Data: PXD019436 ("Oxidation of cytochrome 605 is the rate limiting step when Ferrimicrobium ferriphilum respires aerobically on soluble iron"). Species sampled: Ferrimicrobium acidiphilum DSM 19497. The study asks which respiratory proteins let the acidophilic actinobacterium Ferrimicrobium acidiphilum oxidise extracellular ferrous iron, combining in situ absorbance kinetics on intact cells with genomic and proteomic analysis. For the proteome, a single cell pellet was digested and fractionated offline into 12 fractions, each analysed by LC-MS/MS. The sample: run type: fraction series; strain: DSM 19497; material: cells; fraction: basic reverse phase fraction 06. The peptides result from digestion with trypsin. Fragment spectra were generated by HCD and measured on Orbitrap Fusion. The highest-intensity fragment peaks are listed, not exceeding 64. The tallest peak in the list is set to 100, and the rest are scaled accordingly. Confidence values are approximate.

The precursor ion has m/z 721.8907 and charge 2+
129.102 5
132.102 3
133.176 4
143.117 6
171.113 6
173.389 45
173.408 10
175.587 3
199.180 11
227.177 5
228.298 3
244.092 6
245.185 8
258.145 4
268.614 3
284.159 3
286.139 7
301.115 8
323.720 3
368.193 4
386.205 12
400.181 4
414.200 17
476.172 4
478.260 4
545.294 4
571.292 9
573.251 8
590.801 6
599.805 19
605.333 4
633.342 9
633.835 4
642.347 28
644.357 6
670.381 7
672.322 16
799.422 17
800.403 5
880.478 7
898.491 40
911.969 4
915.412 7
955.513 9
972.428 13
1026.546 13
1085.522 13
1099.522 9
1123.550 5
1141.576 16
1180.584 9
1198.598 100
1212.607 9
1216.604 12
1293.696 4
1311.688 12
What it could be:
1) LIKDAEEVGADGIL	99%
Molecular formula: C63H107N15O23; Calculated mass: 1441.7664 Da; Mass error: +0.3 ppm; Share of listed intensity explained: 57%; Bond coverage: 9 of 13; Protein: 4-hydroxy-tetrahydrodipicolinate synthase (dapA1, A0A0D8FWS0); Taxon: Ferrimicrobium acidiphilum; Neutral mass: 1441.767 Da; Specificity: one end was not made by the enzyme
Ion assignments:
132.102,y1
143.117,int(GI-CO)
171.113,int(GI)
199.180,a2
227.177,b2
244.092,int(GAD)
245.185,y2
286.139,int(EVG)
301.115,int(GADG)
478.260,b9++
545.294,y6
571.292,b11++
590.801,b12-H2O++
599.805,b12++
644.357,y7
670.381,b6
799.422,b7
880.478,b8-H2O
898.491,b8
955.513,b9
1026.546,b10
1141.576,b11
1180.584,b12-H2O
1198.598,b12
1216.604,y12
1311.688,b13